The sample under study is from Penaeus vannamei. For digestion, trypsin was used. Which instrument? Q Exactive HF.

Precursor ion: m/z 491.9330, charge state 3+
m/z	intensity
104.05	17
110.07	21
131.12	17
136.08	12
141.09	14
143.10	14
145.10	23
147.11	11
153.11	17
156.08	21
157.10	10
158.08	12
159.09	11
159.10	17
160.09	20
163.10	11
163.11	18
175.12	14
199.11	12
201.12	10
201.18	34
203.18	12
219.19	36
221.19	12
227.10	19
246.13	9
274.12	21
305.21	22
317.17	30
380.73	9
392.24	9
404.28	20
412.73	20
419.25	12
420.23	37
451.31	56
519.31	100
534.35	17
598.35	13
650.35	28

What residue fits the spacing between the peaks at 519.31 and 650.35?
The step is 131.04; methionine (M) has residue mass 131.04 and matches it.

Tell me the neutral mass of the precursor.
Mass (neutral) 1472.777 Da, computed as (m/z − 1.00728) × 3.

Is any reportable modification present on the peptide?
Yes. Mods: an iTRAQ 8-plex tag on the N-terminus, oxidation on M6 and an iTRAQ 8-plex tag on K7.

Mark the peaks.
104.05 -> immonium M, 305.21 -> cleaved tag, 380.73 -> y4-CH4SO++, 404.28 -> b1+, 412.73 -> y4++, 451.31 -> y1+, 519.31 -> b2+, 534.35 -> y2-CH4SO+, 598.35 -> y2+, 650.35 -> b3+

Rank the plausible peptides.
[iTRAQ8plex]-VDMPEM[Oxidation]K[iTRAQ8plex]
Confidence: 99%

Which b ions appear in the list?
b1, b2 and b3.

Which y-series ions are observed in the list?
y1, y2 and y4.

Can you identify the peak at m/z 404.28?
That's b1+ at m/z 404.28, in other words the first residue (V), charge 1+.